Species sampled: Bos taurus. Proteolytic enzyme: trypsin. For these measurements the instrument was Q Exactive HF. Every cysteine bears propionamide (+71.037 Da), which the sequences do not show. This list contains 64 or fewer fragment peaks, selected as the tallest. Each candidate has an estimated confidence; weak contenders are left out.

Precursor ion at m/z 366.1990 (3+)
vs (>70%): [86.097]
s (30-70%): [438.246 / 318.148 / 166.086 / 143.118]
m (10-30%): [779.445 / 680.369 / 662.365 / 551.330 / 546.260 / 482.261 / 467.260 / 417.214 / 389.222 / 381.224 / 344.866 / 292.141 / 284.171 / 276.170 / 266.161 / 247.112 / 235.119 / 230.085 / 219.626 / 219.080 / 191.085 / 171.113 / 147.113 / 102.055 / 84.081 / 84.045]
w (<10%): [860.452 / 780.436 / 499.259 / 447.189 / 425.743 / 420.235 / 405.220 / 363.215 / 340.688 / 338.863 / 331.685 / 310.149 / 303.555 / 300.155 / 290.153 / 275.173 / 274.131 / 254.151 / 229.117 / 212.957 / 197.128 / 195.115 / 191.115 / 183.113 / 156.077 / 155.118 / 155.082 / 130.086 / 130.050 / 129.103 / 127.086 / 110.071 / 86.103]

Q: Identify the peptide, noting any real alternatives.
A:
#1 VM(+15.99)AVELGPHK (confidence 99%)

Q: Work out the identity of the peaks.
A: y1 (147.11) | y2 (284.17) | y3 (381.22) | y3++ (191.12) | y4 (438.25) | y4++ (219.63) | y5 (551.33) | y5++ (276.17) | y6 (680.37) | y6++ (340.69) | y7 (779.45) | y8++ (425.74) | y9++ (499.26) | b2 (247.11) | b3 (318.15) | b4 (417.21) | b5 (546.26) | y1-H2O (129.10) | y1-NH3 (130.09) | y2-H2O (266.16) | y3-H2O (363.22) | y4-H2O (420.24) | y6-H2O (662.37) | y6-H2O++ (331.69) | y9-CH4SO++ (467.26) | b2-CH4SO (183.11) | b3-CH4SO (254.15) | b5-CH4SO (482.26) | a3 (290.15) | a4 (389.22) | precursor-CH4SO+++ (344.87) | internal-GP-CO (127.09) | internal-AV-CO (143.12) | internal-GP (155.08) | internal-AV (171.11) | internal-M(+15.99)A-CO (191.09) | internal-M(+15.99)A (219.08) | internal-VE (229.12) | internal-PH (235.12) | internal-GPH (292.14) | internal-AVE (300.16) | internal-M(+15.99)AVE (447.19) | immonium E-H2O (84.05) | immonium K-NH3 (84.08) | immonium L/I (86.10) | immonium E (102.06) | immonium H (110.07)

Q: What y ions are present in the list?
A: y1, y2, y3, y4, y5, y6, y7, y8 and y9.

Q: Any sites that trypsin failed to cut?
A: No site was missed.

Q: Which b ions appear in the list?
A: b2, b3, b4 and b5.